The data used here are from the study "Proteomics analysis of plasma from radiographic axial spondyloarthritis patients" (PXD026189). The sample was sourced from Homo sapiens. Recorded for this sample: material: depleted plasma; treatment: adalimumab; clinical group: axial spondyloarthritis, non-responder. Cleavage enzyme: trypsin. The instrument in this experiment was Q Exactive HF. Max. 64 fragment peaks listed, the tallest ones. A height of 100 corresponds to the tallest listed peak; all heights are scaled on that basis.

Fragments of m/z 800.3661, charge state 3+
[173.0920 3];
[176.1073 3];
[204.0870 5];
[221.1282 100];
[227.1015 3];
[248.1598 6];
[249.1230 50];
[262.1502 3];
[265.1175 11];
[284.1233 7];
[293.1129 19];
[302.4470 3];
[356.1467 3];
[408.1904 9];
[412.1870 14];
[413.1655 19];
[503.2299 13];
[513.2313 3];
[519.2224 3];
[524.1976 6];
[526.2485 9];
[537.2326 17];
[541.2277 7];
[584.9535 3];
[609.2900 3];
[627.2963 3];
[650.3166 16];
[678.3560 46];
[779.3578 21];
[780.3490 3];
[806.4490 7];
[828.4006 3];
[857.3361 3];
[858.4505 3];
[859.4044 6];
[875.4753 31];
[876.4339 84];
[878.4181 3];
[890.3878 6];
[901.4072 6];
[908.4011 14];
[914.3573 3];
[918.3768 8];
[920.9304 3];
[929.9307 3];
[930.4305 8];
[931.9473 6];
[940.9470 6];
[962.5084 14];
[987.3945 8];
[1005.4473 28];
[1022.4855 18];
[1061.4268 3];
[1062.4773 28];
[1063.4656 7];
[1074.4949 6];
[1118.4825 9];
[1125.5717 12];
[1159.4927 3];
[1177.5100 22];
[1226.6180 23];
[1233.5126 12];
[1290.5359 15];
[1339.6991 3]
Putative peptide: TFYEP[+15.9949]GEEITYSC[+57.0215]KPGYVSR
Assignment confidence: 0.35
Observed mass: 2398.076 Da
Fragment assignments:
  221.1282 a2
  249.1230 b2
  678.3560 y6
  412.1870 b3
  541.2277 b4
  806.4490 y7
  929.9307 y16²⁺
  513.2313 a4
  920.9304 y16-H2O²⁺
  262.1502 y2